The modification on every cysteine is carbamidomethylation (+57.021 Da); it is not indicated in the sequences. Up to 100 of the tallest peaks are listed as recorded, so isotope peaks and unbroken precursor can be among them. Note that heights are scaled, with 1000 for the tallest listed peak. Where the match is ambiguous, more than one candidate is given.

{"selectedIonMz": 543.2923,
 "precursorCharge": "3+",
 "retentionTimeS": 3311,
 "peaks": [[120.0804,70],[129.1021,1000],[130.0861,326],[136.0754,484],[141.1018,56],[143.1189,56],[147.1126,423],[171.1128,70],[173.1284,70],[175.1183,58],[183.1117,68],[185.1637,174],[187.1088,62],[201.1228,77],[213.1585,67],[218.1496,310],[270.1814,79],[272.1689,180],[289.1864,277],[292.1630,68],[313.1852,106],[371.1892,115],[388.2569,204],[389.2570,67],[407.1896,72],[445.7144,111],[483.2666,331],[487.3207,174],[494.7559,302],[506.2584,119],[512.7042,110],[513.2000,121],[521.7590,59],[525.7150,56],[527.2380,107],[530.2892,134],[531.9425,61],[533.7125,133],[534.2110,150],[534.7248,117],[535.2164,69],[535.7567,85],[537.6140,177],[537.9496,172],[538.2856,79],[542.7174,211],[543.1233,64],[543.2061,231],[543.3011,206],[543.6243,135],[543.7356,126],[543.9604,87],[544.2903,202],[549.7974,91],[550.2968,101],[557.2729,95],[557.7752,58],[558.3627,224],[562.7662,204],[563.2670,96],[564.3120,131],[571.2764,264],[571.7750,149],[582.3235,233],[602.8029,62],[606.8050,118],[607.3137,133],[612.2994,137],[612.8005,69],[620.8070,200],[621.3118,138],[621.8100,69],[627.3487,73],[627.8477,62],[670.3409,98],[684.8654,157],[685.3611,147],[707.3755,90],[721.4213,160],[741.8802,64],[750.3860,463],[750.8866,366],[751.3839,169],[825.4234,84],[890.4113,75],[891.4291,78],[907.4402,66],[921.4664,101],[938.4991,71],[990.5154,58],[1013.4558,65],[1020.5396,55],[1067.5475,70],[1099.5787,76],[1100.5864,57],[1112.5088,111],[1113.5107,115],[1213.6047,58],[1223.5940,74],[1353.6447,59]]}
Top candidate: KMDRFTQYAVVAAK
How sure: 99%
Chemical formula: C73H118N20O20S
Error: -0.1 ppm
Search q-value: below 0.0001
Protein match: 3-oxoacyl-[acyl-carrier-protein] synthase 2 (BATR1942_03300, A0ABM5LV39)
Taxon: Bacillus atrophaeus
Fragment ions:
y(1) 147.1126
y(2) 218.1496
y(3) 289.1864
y(4) 388.2569
y(5) 487.3207
y(6) 558.3627
y(7) 721.4213
y(11)++ 627.3487
y(12)++ 684.8654
y(13)++ 750.3860
b(7) 907.4402
b(8)++ 535.7567
b(9)++ 571.2764
b(10)++ 620.8070
b(11)++ 670.3409
y(1)-H2O 129.1021
y(1)-NH3 130.0861
y(2)-NH3 201.1228
y(13)-NH3++ 741.8802
b(7)-NH3 890.4113
b(7)-NH3++ 445.7144
b(8)-NH3++ 527.2380
b(9)-NH3++ 562.7662
b(10)-NH3 1223.5940
b(10)-NH3++ 612.2994
parent-NH3+++ 537.6140
internal AV-CO 143.1189
internal AV 171.1128
internal AVV 270.1814
imm F 120.0804
imm Y 136.0754
y(4) 13C 389.2570
parent-NH3+++ 13C 537.9496
parent-NH3+++ 13C2 538.2856
b(9)-NH3++ 13C 563.2670
b(9)++ 13C 571.7750
b(10)-NH3++ 13C 612.8005
b(10)++ 13C 621.3118
b(10)++ 13C2 621.8100
y(11)++ 13C 627.8477
y(12)++ 13C 685.3611
y(13)++ 13C 750.8866
y(13)++ 13C2 751.3839

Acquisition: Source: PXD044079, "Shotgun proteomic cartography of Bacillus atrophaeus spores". Source organism: Bacillus atrophaeus ATCC 9372. Conditions of this sample: strain: ATCC 9372; material: spores; extract: SDS-PAGE single band, trypsin digest. Protein digestion was performed with trypsin. Instrument | Q Exactive HF.